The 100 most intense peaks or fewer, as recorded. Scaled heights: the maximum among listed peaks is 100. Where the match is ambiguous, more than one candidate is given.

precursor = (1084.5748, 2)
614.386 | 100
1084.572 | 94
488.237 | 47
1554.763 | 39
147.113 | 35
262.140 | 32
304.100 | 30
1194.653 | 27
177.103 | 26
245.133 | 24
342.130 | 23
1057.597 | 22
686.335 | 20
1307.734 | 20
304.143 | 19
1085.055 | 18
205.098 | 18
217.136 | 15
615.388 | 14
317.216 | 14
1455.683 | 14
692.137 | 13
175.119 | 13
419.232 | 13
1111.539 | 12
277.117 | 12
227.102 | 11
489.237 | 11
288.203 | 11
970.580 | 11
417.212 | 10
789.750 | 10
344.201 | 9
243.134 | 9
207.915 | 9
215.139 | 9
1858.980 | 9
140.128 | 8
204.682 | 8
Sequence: MLVSSEDVLHSWAVPSLGLK
Confidence: secure, 99%
Next best: n/a
Modified residues: none
Elemental formula: C98H158N24O29S
Calculated mass: 2167.1347 Da
Explained intensity: 54%
Backbone bonds with an ion: 10 of 19
Measured neutral mass: 2167.135 Da
Residues the ladder does not order: M1-L2, S4-V8, W12-A13, P15-L17, G18-L19
Peak annotations:
614.386: y_6
1084.572: p^2+
1554.763: b_14
147.113: y_1
1194.653: y_11
245.133: b_2
1057.597: y_10
1307.734: y_12
217.136: a_2
615.388: y_6 isotope
317.216: y_3
1455.683: b_13
1111.539: b_10
970.580: y_9
344.201: b_3

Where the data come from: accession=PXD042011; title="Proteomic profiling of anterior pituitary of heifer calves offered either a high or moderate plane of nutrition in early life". Species of origin: Bos taurus. The proteins were cleaved with trypsin. Run on Q Exactive HF, fragmented with HCD.